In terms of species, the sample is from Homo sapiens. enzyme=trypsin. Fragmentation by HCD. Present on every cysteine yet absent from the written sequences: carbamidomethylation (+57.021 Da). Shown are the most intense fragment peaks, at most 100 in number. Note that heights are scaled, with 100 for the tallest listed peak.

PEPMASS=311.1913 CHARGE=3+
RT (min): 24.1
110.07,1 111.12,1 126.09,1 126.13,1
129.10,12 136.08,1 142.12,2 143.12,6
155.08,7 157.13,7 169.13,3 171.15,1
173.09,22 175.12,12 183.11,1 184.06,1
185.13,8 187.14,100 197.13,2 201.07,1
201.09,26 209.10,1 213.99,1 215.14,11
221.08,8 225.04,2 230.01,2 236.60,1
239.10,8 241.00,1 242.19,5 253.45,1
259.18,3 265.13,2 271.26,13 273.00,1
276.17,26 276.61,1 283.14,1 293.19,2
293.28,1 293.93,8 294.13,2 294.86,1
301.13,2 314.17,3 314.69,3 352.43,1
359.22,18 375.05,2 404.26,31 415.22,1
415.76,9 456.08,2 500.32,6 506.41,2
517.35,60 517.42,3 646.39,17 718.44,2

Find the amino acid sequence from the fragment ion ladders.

The precursor has m/z 311.1913 and charge 3+, which gives a neutral mass of 930.552 Da.

From a start of water plus a proton (19.018), the y ions read from the C-terminal end:
y1 175.12: +156.10 = R
y2 276.17: +101.05 = T
y3 404.26: +128.09 = K
y4 517.35: +113.09 = L/I
y5 646.39: +129.04 = E
Interval from the last y ion to the full peptide (MH+): 285.17 = residues left unassigned

The b-ion series, read from the N-terminus, with a start of 1.007 (one proton):
b2 215.14: +214.13 = tentatively L/I + T, order unknown
b4 415.22: +200.08 = tentatively A + E, order unknown

Between the cleavages of b 215.14 and y 646.39, by the precursor mass: 71.04 = A

Result: (214.13 Da)AELKTR, incomplete where a mass is shown. L stands for leucine or isoleucine, which have the same mass.

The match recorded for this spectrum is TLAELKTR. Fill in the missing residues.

214.13: TL, 214.132 by calculation
The whole peptide comes to 930.550 Da, against 930.552 measured.

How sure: high, 99%
Peaks accounted for:
  157.13 internal-LA-CO
  173.09 internal-AE-CO
  175.12 y1+
  185.13 internal-LA
  187.14 a2+
  197.13 b2-H2O+
  201.09 internal-AE
  215.14 b2+
  242.19 internal-LK
  259.18 y4++
  276.17 y2+
  314.17 internal-LAE
  314.69 y5-H2O++
  359.22 y6++
  404.26 y3+
  415.22 b4+
  415.76 y7++
  500.32 y4-NH3+
  517.35 y4+
  646.39 y5+